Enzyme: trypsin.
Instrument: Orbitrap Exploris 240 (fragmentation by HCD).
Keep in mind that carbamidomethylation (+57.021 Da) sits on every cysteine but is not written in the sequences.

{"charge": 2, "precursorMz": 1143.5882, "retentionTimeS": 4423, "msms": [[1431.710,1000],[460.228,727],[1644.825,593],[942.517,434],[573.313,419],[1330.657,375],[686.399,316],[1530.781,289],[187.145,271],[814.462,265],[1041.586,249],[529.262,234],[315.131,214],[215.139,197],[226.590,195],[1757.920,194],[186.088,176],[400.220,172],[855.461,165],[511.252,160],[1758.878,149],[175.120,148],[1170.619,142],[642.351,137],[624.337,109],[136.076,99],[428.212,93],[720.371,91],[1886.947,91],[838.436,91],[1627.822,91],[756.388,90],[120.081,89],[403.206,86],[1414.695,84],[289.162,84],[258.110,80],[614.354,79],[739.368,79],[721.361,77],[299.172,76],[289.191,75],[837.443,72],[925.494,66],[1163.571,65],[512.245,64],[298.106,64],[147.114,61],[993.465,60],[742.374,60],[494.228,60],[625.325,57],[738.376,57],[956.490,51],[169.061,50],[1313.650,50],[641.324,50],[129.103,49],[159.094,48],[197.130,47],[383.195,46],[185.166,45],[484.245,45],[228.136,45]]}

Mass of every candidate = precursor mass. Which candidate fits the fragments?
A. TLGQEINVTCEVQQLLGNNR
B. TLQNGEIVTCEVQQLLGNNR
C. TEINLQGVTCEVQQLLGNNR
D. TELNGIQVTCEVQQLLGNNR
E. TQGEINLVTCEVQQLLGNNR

A
Matched b and y ions: 22 for A, 17 for B, 16 for C, 16 for D and 18 for E.

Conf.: 0.99
Identified fragments: 1431.710 y12; 460.228 y4; 1644.825 y14; 942.517 y8; 573.313 y5; 1330.657 y11; 686.399 y6; 1530.781 y13; 187.145 a2; 814.462 y7; 1041.586 y9; 529.262 b5; 315.131 internal GQE; 215.139 b2; 1757.920 y15; 186.088 internal GQ; 400.220 b4; 855.461 b8; 511.252 b5-18; 175.120 y1; 1170.619 y10; 642.351 b6; 624.337 b6-18; 1886.947 y16; 838.436 b8-17; 756.388 b7; 403.206 y3; 1414.695 y12-17; 289.162 y2; 258.110 internal QE; 614.354 a6; 739.368 b7-17; 299.172 internal LGQ; 837.443 b8-18; 925.494 y8-17; 512.245 b5-17; 625.325 b6-17; 738.376 b7-18; 1313.650 y11-17; 197.130 b2-18; 383.195 b4-17; 228.136 internal IN